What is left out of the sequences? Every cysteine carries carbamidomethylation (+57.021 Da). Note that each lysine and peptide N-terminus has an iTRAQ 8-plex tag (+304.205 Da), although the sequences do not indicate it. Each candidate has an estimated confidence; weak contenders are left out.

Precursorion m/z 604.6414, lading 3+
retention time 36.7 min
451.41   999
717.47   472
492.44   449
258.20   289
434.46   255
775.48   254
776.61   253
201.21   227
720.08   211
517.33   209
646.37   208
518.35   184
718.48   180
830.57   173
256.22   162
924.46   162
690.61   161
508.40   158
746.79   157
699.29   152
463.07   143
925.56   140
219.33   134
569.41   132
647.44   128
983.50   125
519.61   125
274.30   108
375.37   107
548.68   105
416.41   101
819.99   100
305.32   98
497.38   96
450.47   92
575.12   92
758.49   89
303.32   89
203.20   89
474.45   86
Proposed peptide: ETM[+15.9949]QGGLEETLQR, almost certain
Formula: C67[13C]7H126N21[15N]O28S
Theoretical neutral mass: 1810.9038 Da
Intensity explained: 17%
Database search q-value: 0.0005
From protein: Biogenesis of lysosome-related organelles complex 1 subunit 5 (Bloc1s5, B2GV52)
Position in protein: 96-108
Order not shown by the fragments: E1-G6, Q12-R13
Fragment ions: 775.48 y6 | 517.33 y4 | 646.37 y5 | 924.46 b6 | 463.07 b6^2+ | 519.61 b7^2+ | 416.41 y3 | 303.32 y2

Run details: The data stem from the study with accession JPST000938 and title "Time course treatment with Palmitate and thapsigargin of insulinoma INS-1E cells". The biological material was derived from Rattus rattus. Recorded for this sample: material: INS-1E insulinoma cells; strain: INS-1E. Digestion of the proteins employed trypsin. The fragmentation method was CID, and the measurements were made on LTQ Orbitrap Velos. Fragment tolerance: 0.5 m/z.